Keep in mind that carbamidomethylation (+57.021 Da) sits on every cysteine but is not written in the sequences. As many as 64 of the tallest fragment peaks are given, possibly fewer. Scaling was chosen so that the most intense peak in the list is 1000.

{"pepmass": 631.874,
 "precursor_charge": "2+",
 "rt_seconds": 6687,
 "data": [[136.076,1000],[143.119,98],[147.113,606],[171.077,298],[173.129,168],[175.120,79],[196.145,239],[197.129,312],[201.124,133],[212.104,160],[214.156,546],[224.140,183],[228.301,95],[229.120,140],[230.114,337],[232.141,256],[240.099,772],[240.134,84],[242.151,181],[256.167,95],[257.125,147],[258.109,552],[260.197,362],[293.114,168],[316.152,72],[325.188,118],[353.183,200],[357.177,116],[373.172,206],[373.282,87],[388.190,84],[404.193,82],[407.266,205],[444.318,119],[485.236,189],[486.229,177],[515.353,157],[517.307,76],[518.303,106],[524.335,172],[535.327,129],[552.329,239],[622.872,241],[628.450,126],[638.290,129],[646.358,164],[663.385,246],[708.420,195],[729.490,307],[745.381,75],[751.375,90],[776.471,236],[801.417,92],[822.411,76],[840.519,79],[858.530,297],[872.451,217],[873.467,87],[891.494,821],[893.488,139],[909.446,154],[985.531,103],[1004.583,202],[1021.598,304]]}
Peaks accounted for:
147.113  y1 +K
260.197  y2 +L
373.282  y3 +L
444.318  y4 +A
515.353  y5 +A
729.490  y7 +TL
858.530  y8 +E
1021.598  y9 +Y
242.151  b2 +QL
840.519  y8-18
224.140  b2-18
388.190  b3-17
801.417  b7-18
872.451  b8-18
985.531  b9-18
214.156  a2
622.872  p-18(2+)
256.167  LAA internal
136.076  imm. Y
Match: QLYETLAALLK
Match probability: 0.99
Calculated monoisotopic mass: 1261.7282 Da; Cleavages seen: 8 of 10; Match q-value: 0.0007; Order not shown by the fragments: Q1-L2, T5-L6

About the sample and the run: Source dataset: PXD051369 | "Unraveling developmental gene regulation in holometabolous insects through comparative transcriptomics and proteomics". This sample is of Bombyx mori origin. Sample conditions: material: whole animal; time: pupa, day 3 post-pupation; stage: pupa. Digestion: trypsin. Instrument used: Orbitrap Exploris 480. Fragmentation used: HCD.